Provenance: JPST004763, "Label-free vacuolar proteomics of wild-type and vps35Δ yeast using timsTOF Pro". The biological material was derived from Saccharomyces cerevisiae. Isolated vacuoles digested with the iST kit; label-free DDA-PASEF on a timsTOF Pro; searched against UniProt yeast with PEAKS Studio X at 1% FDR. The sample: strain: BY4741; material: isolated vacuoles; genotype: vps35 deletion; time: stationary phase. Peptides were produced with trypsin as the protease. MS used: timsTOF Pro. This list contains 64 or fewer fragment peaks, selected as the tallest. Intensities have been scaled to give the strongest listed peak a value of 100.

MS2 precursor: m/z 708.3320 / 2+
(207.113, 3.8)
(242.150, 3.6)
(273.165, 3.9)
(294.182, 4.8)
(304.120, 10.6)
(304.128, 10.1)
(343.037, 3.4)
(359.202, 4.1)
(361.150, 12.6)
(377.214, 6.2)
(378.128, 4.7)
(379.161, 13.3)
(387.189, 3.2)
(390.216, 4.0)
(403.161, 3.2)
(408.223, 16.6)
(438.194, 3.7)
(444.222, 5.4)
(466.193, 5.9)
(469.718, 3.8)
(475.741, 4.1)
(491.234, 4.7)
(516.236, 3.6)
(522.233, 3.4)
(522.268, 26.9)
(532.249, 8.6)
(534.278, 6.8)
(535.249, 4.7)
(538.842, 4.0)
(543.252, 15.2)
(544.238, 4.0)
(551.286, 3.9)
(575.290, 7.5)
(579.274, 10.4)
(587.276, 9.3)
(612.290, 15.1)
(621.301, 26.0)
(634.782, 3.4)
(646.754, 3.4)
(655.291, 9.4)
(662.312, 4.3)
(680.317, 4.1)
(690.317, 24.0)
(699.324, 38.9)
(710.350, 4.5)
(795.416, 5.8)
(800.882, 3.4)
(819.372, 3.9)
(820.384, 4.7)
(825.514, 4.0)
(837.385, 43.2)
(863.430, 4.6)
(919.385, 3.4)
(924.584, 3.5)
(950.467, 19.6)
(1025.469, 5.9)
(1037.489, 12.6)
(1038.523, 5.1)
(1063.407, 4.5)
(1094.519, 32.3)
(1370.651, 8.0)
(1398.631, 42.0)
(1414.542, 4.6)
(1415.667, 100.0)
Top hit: SSFGSLEWNNFK (prob. 0.99)
Elemental formula: C65H90N16O20
Calculated mass: 1414.6517 Da
Precursor error: -1.6 ppm
Intensity explained: 50%
Cleavages seen: 8 of 11
Source protein: Transcription factor tau 95 kDa subunit (TFC1, P32367)
Organism: Saccharomyces cerevisiae
Precursor neutral mass: 1414.649 Da
Residues the ladder does not order: E7-W8, F11-K12
Peaks accounted for: 294.182 = y2 | 304.128 = b3-H2O | 361.150 = b4-H2O | 379.161 = b4 | 387.189 = internal GSLE | 390.216 = y3-H2O | 408.223 = y3 | 466.193 = b5 | 475.741 = y7++ | 522.268 = y4 | 543.252 = internal LEWN | 579.274 = b6 | 612.290 = y10-H2O++ | 621.301 = y10++ | 690.317 = b7-H2O | 699.324 = parent-H2O++ | 819.372 = y6-H2O | 837.385 = y6 | 950.467 = y7 | 1037.489 = y8 | 1094.519 = y9